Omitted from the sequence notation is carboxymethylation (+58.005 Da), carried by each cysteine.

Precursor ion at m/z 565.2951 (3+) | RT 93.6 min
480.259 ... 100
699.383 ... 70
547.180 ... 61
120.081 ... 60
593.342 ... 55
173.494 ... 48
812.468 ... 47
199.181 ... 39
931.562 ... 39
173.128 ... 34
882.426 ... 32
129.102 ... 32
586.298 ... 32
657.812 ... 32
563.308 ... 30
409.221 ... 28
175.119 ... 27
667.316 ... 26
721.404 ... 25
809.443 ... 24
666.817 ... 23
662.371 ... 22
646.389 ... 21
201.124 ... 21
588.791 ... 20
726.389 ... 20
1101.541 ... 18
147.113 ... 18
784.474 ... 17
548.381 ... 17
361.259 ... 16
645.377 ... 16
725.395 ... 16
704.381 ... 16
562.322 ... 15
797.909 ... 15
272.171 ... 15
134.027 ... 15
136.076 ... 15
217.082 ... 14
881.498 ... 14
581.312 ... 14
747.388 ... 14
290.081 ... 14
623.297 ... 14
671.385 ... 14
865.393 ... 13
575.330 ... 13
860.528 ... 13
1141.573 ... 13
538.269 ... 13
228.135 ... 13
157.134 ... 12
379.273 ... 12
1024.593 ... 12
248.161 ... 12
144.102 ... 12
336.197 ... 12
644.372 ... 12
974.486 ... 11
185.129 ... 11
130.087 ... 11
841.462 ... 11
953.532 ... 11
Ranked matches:
1. VTNRDIICQIAYAR, confident, 99%
PTMs: only the fixed ones
Molecular formula: C72H120N22O23S
Calculated mass: 1692.8617 Da
Mass error: +1.0 ppm
Explained intensity: 40%
Protein's organism: Homo sapiens
Stretches of unproven order: N3-D5, Y12-A13
Fragment annotation: 136.08 (Imm-Y), 173.13 (a2), 175.12 (y1), 201.12 (b2), 409.22 (y3), 480.26 (y4), 586.30 (b5), 593.34 (y5), 671.39 (a6), 699.38 (b6), 704.38 (y6-NH3), 721.40 (y6), 747.39 (y12++), 784.47 (a7), 797.91 (y13++), 812.47 (b7), 865.39 (y7-NH3), 882.43 (y7), 1101.54 (b9)

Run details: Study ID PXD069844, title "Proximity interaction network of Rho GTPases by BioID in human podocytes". Sample source (organism): Homo sapiens. Sample details: material: immortalized podocytes, streptavidin pulldown; treatment: BioID bait Cdc42; genotype: wild type. The digestion used trypsin. MS used: Orbitrap Fusion.